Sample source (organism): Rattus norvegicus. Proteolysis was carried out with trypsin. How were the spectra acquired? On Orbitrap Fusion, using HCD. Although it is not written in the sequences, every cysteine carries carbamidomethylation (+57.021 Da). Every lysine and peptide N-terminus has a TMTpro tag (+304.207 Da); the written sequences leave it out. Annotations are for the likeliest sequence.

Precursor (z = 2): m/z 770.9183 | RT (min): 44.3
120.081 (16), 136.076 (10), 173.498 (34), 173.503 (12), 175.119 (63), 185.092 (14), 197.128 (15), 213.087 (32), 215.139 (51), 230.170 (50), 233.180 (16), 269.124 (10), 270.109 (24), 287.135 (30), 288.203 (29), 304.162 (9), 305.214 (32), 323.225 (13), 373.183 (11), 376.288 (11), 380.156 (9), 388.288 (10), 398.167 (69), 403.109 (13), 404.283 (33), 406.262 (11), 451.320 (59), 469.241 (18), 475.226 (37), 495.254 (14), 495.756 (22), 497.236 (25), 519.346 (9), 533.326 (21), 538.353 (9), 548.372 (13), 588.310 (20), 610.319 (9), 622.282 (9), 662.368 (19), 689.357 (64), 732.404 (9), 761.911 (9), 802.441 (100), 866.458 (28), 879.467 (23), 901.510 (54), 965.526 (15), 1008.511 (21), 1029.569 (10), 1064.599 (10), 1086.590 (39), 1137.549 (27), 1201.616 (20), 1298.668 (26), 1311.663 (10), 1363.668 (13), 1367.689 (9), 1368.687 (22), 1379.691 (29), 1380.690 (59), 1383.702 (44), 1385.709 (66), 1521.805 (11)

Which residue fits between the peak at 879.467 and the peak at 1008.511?
Subtraction gives 129.044, which matches the residue mass of glutamate (E) (129.043).

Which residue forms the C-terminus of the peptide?
It is arginine (R).

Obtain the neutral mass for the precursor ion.
A neutral mass of 1539.822 Da follows from (m/z − 1.00728) × 2.

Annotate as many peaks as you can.
y1 175.119; y7 732.404; y8 879.467; y9 1008.511; y10 1137.549; b1 404.283; b2 533.326; b3 662.368; b5 866.458; b6 965.526; b7 1064.599; y3-NH3 373.183; y9-H2O^2 495.756; a1 376.288; prec-H2O^2 761.911; imm F 120.081; tag ion 305.214

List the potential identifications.
VEEFGVVSNTR, 0.99

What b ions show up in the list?
b1, b2, b3, b5, b6 and b7.

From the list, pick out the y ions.
y1, y7, y8, y9 and y10.

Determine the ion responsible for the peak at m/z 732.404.
Peak m/z 732.404 -> y7: the last 7 residues (GVVSNTR), charge 1+.